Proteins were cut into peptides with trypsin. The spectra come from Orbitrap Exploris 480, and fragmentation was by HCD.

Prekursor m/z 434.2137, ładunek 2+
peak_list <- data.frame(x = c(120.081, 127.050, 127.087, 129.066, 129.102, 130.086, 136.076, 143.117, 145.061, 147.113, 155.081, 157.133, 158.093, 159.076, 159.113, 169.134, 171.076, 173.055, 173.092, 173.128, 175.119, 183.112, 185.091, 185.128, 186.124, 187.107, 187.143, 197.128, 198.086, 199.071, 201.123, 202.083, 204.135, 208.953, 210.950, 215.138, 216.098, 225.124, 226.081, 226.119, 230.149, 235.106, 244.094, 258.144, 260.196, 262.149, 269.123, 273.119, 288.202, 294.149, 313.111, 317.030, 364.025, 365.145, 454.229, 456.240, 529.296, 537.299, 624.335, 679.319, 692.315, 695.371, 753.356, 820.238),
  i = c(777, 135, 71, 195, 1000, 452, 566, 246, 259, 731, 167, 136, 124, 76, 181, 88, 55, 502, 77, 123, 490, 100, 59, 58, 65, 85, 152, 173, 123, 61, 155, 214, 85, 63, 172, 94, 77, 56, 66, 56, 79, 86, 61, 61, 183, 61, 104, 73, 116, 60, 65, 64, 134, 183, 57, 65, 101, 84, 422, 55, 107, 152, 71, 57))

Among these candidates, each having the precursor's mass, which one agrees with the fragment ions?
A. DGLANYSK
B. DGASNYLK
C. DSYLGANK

DGASNYLK, choice B.

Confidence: highly likely
What each peak is: {"y1-H2O+": 129.102, "y1-NH3+": 130.086, "Y immonium": 136.076, "a2+": 145.061, "y1+": 147.113, "b2+": 173.055, "a3+": 216.098, "b3-H2O+": 226.081, "b3+": 244.094, "y2+": 260.196, "int(ASN)": 273.119, "b4-H2O+": 313.111, "int(SNY)": 365.145, "y4+": 537.299, "y5+": 624.335, "y6+": 695.371}